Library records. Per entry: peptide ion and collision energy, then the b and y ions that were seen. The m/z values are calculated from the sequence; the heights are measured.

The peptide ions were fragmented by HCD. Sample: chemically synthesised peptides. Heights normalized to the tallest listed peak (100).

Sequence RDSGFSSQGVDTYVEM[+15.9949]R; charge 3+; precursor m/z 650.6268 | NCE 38
175.119	19 y1
272.135	4 b2
322.154	19 y2
325.648	7 b6^2+
359.167	3 b3
416.189	40 b4
433.194	4 b8^2+
451.197	32 y3
461.704	24 b9^2+
550.265	42 y4
563.257	72 b5
650.289	46 b6
713.329	26 y5
737.321	30 b7
814.376	21 y6
922.401	100 b9
929.403	37 y7
1021.470	45 b10
1028.472	3 y8
1085.493	10 y9
1136.497	16 b11
1237.544	2 b12

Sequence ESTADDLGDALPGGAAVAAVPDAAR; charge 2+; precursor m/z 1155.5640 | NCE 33
175.119	8 y1
217.082	1 b2
246.156	3 y2
317.193	36 y3
318.130	1 b3
432.220	2 y4
504.194	2 b5
529.273	56 y5
611.831	1 y14^2+
619.221	3 b6
628.341	10 y6
699.378	8 y7
732.305	2 b7
770.416	13 y8
789.326	1 b8
869.484	5 y9
904.353	3 b9
940.521	5 y10
975.390	4 b10
1011.558	2 y11
1068.580	3 y12
1088.474	2 b11
1125.601	4 y13
1222.654	100 y14
1335.738	9 y15
1406.775	7 y16
1521.802	3 y17
1578.823	7 y18
1691.907	1 y19

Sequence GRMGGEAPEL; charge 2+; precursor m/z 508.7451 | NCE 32
132.102	18 y1
214.130	2 b2
261.145	3 y2
294.632	1 b6^2+
330.150	5 b7^2+
345.170	1 b3
358.197	35 y3
378.677	12 b8^2+
402.192	1 b4
429.234	2 y4
443.198	1 b9^2+
459.213	3 b5
588.256	60 b6
615.298	1 y6
659.293	100 b7
756.346	1 b8
885.388	31 b9